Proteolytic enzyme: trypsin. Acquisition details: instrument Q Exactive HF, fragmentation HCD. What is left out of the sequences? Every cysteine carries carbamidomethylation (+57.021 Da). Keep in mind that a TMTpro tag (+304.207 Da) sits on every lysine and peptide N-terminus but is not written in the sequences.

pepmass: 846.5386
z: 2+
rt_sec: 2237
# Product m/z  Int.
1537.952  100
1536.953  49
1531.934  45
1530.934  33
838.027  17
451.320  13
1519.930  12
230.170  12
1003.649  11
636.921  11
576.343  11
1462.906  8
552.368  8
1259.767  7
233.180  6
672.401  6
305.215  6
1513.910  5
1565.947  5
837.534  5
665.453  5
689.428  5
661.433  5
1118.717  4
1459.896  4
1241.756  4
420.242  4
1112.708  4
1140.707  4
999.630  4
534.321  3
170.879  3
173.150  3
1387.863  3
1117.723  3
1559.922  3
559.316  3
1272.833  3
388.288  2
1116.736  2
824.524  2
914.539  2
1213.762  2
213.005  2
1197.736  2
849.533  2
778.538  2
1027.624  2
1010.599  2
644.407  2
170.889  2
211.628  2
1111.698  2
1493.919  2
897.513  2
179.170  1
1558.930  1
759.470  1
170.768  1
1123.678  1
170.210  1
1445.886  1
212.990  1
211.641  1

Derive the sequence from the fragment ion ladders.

Precursor m/z 846.5386, charge 2+, neutral mass 1691.063 Da.

y series read C-terminus first; origin at water plus a proton (19.018):
y1 451.320: +432.302 = K(+304.21)
y2 552.368: +101.048 = T
y3 665.453: +113.085 = L/I
y4 778.538: +113.085 = L/I
y6 1003.649: +225.111 = maybe P + Q; order not shown
y7 1116.736: +113.087 = L/I
y8 1272.833: +156.097 = R
Final y -> MH+: 419.24 = D with the terminal +304.21

b ions: N-terminus first, starting mass one proton (1.007):
b1 420.242: +419.235 = D with the terminal +304.21
b2 576.343: +156.101 = R
b3 689.428: +113.085 = L/I
b5 914.539: +225.111 = maybe P + Q; order not shown
b6 1027.624: +113.085 = L/I
b7 1140.707: +113.083 = L/I
b8 1241.756: +101.049 = T
From the last b ion to the whole peptide (MH+, less water): 432.30 = K(+304.21)

Together the steps give DRL<225.111>LLTK, with each open stretch written as its mass. Any L could be I.

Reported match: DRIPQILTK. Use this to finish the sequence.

225.111 Da is PQ, whose residues add up to 225.111.
Peptide mass: 1691.059 Da (calculated).

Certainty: confident, 99%
Peak annotations: 305.22 intact tag | 420.24 b1 | 451.32 y1 | 552.37 y2 | 559.32 b2-NH3 | 576.34 b2 | 636.92 y8^2 | 661.43 a3 | 665.45 y3 | 672.40 b3-NH3 | 689.43 b3 | 778.54 y4 | 837.53 p-H2O^2 | 838.03 p-NH3^2 | 897.51 b5-NH3 | 914.54 b5 | 999.63 a6 | 1003.65 y6 | 1010.60 b6-NH3 | 1027.62 b6 | 1112.71 a7 | 1116.74 y7 | 1123.68 b7-NH3 | 1140.71 b7 | 1213.76 a8 | 1241.76 b8 | 1272.83 y8